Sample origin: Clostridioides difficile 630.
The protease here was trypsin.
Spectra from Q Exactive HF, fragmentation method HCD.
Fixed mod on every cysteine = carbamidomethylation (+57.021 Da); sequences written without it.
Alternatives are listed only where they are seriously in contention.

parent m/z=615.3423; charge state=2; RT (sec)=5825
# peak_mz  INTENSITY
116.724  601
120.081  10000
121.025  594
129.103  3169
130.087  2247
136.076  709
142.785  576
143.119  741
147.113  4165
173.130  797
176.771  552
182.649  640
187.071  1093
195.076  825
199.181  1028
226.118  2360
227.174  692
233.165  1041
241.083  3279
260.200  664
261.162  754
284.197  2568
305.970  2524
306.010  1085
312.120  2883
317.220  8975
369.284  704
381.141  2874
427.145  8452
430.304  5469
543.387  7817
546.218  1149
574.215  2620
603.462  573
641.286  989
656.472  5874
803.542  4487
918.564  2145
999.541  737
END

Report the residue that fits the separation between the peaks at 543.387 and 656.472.
A difference of 113.085 is observed; it matches leucine or isoleucine (L/I), residue mass 113.084.

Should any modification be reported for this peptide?
Modified: yes (cyclisation to pyroglutamate on the N-terminus).

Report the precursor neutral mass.
The m/z less the proton mass (1.00728), all multiplied by 2, is 1228.670 Da.

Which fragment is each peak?
F immonium 120.081, y1-H2O 129.103, y1-NH3 130.087, y1 147.113, AD internal 187.071, II-CO internal 199.181, II internal 227.174, FI-CO internal 233.165, b2 241.083, y2 260.200, FI internal 261.162, IIG internal 284.197, b3 312.120, y3 317.220, b4 427.145, y4 430.304, y5 543.387, a5 546.218, b5 574.215, y6 656.472, y7 803.542, y8 918.564

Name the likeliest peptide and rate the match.
(pyro)-QEADFIIIGLK
Match probability: 0.99
Lower-ranked matches: -

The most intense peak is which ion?
The peak at m/z 120.081 is the ion F immonium, which here means the immonium ion of phenylalanine.